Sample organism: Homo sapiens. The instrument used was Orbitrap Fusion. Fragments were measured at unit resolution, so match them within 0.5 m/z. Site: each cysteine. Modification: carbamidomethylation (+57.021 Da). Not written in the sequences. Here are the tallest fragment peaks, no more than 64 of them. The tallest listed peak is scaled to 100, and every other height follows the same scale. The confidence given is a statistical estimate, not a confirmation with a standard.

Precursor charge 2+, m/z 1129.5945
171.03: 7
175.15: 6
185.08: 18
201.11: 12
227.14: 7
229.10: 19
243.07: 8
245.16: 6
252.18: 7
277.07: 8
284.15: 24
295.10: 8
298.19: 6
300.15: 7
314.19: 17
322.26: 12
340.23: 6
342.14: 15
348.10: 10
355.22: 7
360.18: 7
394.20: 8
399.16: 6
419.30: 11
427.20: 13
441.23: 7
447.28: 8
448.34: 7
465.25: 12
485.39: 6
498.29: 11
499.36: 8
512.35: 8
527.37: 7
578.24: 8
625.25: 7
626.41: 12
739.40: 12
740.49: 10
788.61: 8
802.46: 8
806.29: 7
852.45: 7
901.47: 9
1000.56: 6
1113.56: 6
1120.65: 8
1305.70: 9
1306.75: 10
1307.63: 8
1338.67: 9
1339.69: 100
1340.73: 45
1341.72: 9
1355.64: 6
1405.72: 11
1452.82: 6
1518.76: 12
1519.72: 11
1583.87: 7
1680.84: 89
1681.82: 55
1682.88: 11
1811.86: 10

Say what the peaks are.
185.08 (y(1)+ +R[+10.0083]), 802.46 (y(7)+), 1000.56 (y(9)+ +VV), 1113.56 (y(10)+ +L), 1339.69 (y(12)+ +PE), 1452.82 (y(13)+ +I), 1583.87 (y(14)+ +M), 1680.84 (y(15)+ +P), 1811.86 (y(16)+ +M), 171.03 (b(2)+ +VA), 284.15 (b(3)+ +I), 447.28 (b(4)+ +Y), 578.24 (b(5)+ +M), 806.29 (b(7)+ +PM), 399.16 (y(3)-NH3+), 419.30 (a(4)+), 901.47 (b(8)-H2O+ or y(8)+), 1120.65 (precursor-H2O++), 1340.73 (y(12)+ M+1), 1681.82 (y(15)+ M+1)

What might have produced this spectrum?
VAIYMPMIPELVVAMLACAR[+10.0083], 99%

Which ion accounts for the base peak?
The annotation at m/z 1339.69 is y(12)+, which stands for the last 12 residues (PELVVAMLACAR), charge 1+.

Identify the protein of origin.
Acetyl-coenzyme A synthetase, cytoplasmic (ACSS2, Q9NR19), residues 163 to 182.

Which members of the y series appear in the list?
y1, y7, y9, y10, y12, y13, y14, y15 and y16.